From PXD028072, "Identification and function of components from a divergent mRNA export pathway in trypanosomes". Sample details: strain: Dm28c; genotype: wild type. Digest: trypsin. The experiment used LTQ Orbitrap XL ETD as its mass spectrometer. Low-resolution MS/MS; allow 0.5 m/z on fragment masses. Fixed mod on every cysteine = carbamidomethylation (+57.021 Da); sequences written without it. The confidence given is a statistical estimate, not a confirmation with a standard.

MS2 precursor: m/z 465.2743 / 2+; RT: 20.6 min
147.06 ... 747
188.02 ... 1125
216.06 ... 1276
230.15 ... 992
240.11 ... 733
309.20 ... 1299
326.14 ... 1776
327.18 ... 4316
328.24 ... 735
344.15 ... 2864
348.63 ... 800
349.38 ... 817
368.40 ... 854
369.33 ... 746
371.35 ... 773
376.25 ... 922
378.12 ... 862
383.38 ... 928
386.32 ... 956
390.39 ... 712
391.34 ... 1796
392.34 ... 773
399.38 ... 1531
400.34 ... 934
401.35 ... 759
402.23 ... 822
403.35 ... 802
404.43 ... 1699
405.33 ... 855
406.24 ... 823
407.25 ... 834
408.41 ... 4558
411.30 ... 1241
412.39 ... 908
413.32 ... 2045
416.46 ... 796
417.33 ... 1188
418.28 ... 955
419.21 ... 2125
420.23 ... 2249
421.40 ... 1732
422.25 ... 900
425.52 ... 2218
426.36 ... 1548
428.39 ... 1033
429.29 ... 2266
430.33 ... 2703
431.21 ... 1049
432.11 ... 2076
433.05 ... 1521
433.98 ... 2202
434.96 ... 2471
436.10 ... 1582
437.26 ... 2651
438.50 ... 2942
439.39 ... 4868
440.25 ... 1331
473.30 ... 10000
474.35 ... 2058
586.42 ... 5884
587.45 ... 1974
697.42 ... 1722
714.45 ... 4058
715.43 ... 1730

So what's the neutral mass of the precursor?
Evaluating 2 × (m/z − 1.00728) gives 928.534 Da.

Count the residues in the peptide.
It has 8 residues.

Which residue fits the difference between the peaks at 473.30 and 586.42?
The residue mass of leucine or isoleucine (L/I) is 113.08, which matches the gap of 113.12.

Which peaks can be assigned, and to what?
m/z 473.30: y4
m/z 586.42: y5
m/z 408.41: y7 2+
m/z 327.18: b3-NH3
m/z 714.45: y6
m/z 344.15: b3
m/z 474.35: y4 M+1
m/z 587.45: y5 M+1
m/z 326.14: b3-H2O
m/z 715.43: y6 M+1
m/z 216.06: b2
m/z 188.02: a2
m/z 376.25: y3
m/z 147.06: y1

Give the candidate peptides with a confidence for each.
NTQIPTKK (99%)

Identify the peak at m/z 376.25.
m/z 376.25 represents y3, namely the last 3 residues (TKK), charge 1+.

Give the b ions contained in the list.
b2 and b3.

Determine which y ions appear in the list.
y1, y3, y4, y5, y6 and y7.